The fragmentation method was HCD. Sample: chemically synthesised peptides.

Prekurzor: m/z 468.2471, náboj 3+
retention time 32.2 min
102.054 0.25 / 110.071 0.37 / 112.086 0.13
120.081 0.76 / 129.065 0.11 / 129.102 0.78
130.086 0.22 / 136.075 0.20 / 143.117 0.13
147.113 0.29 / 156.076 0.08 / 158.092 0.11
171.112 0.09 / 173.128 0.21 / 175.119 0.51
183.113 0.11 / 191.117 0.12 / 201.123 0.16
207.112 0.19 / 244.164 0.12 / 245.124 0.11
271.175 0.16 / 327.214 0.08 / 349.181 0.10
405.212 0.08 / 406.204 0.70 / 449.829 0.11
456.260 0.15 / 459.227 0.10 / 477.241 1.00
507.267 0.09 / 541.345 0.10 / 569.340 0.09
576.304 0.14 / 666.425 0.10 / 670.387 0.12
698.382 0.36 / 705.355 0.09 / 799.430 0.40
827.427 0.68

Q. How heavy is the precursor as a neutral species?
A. The neutral mass is 1401.719 Da, from (m/z − 1.00728) × 3.

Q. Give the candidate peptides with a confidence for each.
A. {"GLRELEEVAGSSR": 0.99}

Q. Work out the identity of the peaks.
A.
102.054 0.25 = immonium E / 110.071 0.37 = unknown / 112.086 0.13 = immonium R-NH3
120.081 0.76 = unknown / 129.065 0.11 = internal-AG / 129.102 0.78 = unknown
130.086 0.22 = unknown / 136.075 0.20 = unknown / 143.117 0.13 = a2
147.113 0.29 = unknown / 156.076 0.08 = unknown / 158.092 0.11 = y1-NH3
171.112 0.09 = b2 / 173.128 0.21 = unknown / 175.119 0.51 = y1
183.113 0.11 = unknown / 191.117 0.12 = unknown / 201.123 0.16 = unknown
207.112 0.19 = unknown / 244.164 0.12 = unknown / 245.124 0.11 = y2-NH3
271.175 0.16 = unknown / 327.214 0.08 = b3 / 349.181 0.10 = y3
405.212 0.08 = b7-H2O²⁺ / 406.204 0.70 = y4 / 449.829 0.11 = unknown
456.260 0.15 = b4 / 459.227 0.10 = y5-H2O / 477.241 1.00 = y5
507.267 0.09 = unknown / 541.345 0.10 = a5 / 569.340 0.09 = b5
576.304 0.14 = y6 / 666.425 0.10 = unknown / 670.387 0.12 = a6
698.382 0.36 = b6 / 705.355 0.09 = y7 / 799.430 0.40 = a7
827.427 0.68 = b7

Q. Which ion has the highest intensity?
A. You are looking at y5 at m/z 477.241, which corresponds to the last 5 residues (AGSSR), charge 1+.

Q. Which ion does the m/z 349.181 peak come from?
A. The ion observed at m/z 349.181 is y3. It represents the last 3 residues (SSR), charge 1+.